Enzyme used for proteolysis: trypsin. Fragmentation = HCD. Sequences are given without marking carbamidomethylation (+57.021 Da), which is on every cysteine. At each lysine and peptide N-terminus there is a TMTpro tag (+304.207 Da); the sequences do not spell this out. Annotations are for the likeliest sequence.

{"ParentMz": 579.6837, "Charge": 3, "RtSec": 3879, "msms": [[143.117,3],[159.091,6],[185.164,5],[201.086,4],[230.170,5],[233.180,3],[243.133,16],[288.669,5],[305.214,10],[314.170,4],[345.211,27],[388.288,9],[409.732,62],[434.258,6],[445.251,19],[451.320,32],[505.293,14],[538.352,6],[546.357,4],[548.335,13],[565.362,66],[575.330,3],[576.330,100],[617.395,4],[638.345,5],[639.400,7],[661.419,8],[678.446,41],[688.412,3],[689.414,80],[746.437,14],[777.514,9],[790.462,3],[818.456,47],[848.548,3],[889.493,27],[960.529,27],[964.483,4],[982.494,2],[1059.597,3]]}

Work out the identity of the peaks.
451.32 is y1+; 565.36 is y2+; 678.45 is y3+; 777.51 is y4+; 848.55 is y5+; 434.26 is b1+; 505.29 is b2+; 576.33 is b3+; 689.41 is b4+; 818.46 is b5+; 889.49 is b6+; 960.53 is b7+; 1059.60 is b8+; 661.42 is y3-NH3+; 548.34 is a3+; 790.46 is a5+; 201.09 is EA internal; 243.13 is LE internal; 314.17 is ALE internal; 305.21 is whole tag

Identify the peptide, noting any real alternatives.
EAALEAAVLNK [99%]